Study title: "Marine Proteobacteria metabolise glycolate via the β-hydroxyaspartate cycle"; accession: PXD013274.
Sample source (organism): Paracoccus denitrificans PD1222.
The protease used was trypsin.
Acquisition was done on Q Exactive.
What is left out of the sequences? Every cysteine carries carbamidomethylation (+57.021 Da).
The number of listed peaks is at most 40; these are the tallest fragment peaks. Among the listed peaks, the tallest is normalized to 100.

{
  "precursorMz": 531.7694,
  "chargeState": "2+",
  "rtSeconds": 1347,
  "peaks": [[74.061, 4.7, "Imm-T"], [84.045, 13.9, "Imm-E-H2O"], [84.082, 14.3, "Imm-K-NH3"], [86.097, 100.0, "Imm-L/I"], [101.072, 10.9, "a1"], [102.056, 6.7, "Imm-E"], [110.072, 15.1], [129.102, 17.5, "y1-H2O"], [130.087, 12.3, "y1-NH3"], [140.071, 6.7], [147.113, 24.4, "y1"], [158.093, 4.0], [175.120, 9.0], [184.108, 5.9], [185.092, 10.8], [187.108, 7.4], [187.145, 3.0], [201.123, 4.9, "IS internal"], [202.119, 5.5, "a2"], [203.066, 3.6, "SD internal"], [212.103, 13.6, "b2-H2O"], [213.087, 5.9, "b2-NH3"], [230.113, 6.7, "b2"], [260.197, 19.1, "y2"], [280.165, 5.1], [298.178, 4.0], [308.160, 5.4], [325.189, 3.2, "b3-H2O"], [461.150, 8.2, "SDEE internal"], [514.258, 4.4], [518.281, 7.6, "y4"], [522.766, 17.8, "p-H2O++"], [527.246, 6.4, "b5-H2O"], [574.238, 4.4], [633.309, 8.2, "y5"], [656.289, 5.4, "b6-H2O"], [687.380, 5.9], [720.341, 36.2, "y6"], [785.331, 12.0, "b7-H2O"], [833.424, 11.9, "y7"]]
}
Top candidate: QTISDEEIK, probability 99%
Modifications: none | Molecular formula: C44H75N11O19 | Calculated mass: 1061.5241 Da | Protein: HlyC/CorC family transporter (Pden_0723, A1AZZ1) | Location: 174-182 | Organism: Paracoccus denitrificans | Order not shown by the fragments: Q1-T2